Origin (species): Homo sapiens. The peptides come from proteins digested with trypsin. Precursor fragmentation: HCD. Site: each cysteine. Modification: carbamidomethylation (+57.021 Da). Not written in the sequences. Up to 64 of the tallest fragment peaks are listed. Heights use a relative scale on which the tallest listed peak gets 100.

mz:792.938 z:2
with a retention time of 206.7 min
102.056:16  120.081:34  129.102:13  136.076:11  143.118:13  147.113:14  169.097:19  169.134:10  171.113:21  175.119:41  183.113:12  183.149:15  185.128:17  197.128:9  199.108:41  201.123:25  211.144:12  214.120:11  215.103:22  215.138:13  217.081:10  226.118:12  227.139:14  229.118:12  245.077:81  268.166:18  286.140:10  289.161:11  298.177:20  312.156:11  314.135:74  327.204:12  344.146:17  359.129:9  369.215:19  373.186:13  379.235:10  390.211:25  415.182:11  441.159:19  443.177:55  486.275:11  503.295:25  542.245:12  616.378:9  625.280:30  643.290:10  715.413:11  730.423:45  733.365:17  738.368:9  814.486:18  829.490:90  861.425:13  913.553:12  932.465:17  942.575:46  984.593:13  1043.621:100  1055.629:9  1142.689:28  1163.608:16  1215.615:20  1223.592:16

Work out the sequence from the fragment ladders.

Precursor record: m/z 792.938 | charge 2+ | neutral mass 1583.861 Da.

The y-ion series, read from the C-terminus, with a start of 19.018 (water plus a proton):
y1 175.119: +156.101 = R
y2 289.161: +114.042 = N
y3 390.211: +101.050 = T
y4 503.295: +113.084 = L/I
y5 616.378: +113.083 = L/I
y6 730.423: +114.045 = N
y7 829.490: +99.067 = V
y8 942.575: +113.085 = L/I
y9 1043.621: +101.046 = T
y10 1142.689: +99.068 = V
Whole peptide (MH+) minus the last y ion: 442.18 = a gap that this step does not resolve

Here is the b series, read from the N-terminus and starting from a proton (1.007):
b2 199.108: +198.101 = maybe P + T; order not shown
b3 314.135: +115.027 = D
b4 443.177: +129.042 = E
b5 542.245: +99.068 = V
b6 643.290: +101.045 = T

So far the sequence reads [198.101 Da]DEVTLVNLLTNR, with masses in place of the unread parts. L stands for leucine or isoleucine, which have the same mass.

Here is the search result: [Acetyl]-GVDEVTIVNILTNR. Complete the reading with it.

198.101 = [Acetyl]-GV (calculated 198.100)
Peptide mass: 1583.852 Da (calculated).

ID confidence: 0.99
Peak assignments: {"imm(E)": 102.056, "a2": 171.113, "y1": 175.119, "internal VT-H2O": 183.113, "internal TI-H2O": 197.128, "b2": 199.108, "internal VT": 201.123, "internal VN": 214.120, "internal VD": 215.103, "internal TI": 215.138, "internal DE-CO": 217.081, "internal EV": 229.118, "internal DE": 245.077, "a3": 286.140, "y2": 289.161, "b3": 314.135, "internal IVN": 327.204, "internal VDE": 344.146, "y3-NH3": 373.186, "y3": 390.211, "a4": 415.182, "b4": 443.177, "y4": 503.295, "b5": 542.245, "y5": 616.378, "b6-H2O": 625.280, "b6": 643.290, "y6": 730.423, "b7-H2O": 738.368, "y7": 829.490, "y8": 942.575, "y9": 1043.621, "y10": 1142.689}